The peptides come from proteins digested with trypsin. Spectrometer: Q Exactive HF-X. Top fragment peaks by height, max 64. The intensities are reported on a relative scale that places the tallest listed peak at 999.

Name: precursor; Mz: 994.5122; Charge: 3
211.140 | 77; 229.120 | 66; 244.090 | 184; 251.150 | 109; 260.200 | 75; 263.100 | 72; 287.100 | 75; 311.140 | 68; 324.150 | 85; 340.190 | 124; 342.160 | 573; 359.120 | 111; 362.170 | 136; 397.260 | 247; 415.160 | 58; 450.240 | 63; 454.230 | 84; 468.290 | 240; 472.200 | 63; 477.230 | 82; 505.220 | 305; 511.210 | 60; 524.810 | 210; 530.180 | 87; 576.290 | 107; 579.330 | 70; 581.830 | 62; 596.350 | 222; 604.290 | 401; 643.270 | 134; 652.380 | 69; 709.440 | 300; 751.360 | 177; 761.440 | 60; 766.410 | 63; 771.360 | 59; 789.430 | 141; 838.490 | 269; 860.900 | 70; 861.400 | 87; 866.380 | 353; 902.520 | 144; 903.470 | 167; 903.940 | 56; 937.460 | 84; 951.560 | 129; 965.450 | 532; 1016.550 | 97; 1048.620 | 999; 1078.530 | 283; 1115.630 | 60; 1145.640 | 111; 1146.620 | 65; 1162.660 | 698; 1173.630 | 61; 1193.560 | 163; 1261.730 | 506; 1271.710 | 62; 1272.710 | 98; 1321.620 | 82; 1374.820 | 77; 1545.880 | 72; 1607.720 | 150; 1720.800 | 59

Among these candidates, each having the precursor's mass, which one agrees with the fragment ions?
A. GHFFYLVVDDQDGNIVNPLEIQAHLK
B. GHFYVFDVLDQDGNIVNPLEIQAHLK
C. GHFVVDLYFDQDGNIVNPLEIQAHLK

Option B.

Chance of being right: 99%
Interpreted peaks: {"internal-LD": 229.120, "internal-HL": 251.150, "y2": 260.200, "internal-DGN": 287.100, "internal-FY": 311.140, "b3-H2O": 324.150, "internal-PLE": 340.190, "b3": 342.160, "internal-DQD": 359.120, "internal-VFD": 362.170, "y3": 397.260, "internal-QDGN": 415.160, "internal-NPLE": 454.230, "y4": 468.290, "b4": 505.220, "y9++": 524.810, "a5": 576.290, "y5-NH3": 579.330, "y10++": 581.830, "y5": 596.350, "b5": 604.290, "y6": 709.440, "b6": 751.360, "y7": 838.490, "b15++": 860.900, "b15++ 13C": 861.400, "b7": 866.380, "a8": 937.460, "y8": 951.560, "b8": 965.450, "y9": 1048.620, "b9": 1078.530, "y10-NH3": 1145.640, "y10": 1162.660, "b10": 1193.560, "y11": 1261.730, "b11": 1321.620, "y12": 1374.820, "y14": 1545.880, "b14": 1607.720, "b15": 1720.800}